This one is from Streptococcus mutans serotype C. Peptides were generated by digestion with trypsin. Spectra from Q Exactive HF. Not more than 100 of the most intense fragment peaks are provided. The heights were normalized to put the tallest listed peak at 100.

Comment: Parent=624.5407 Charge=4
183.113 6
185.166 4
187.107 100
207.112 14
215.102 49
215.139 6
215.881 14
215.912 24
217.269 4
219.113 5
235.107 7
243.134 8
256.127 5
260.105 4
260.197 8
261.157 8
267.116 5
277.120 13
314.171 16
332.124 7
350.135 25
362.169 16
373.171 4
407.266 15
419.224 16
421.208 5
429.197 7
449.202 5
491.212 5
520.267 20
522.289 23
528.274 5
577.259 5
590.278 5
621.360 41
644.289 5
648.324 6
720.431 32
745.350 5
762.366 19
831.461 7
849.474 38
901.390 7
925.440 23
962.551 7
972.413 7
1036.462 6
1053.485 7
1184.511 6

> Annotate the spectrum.
y2: 261.157
y4: 419.224
y5: 520.267
y6: 648.324
y7: 762.366
y8: 925.440
y9: 1053.485
b2: 215.102
b3: 314.171
b4: 429.197
b5: 528.274
y7-NH3: 745.350
y7-NH3 2+: 373.171
y9-NH3: 1036.462
a2: 187.107
internal-AY-CO: 207.112
internal-AY: 235.107
internal-MQ: 260.105
internal-FE: 277.120
internal-DVF: 362.169
internal-FEAT: 449.202
internal-DVFE: 491.212

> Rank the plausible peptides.
DVVDVFEATTAYMQYNQTGTNK
Probability: 0.99

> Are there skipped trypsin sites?
It has none.

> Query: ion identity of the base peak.
Identity of m/z 187.107: a2 - the first 2 residues (DV), charge 1+, minus CO.

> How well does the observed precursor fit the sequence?
The error is +0.6 ppm relative to the theoretical m/z of 624.5403.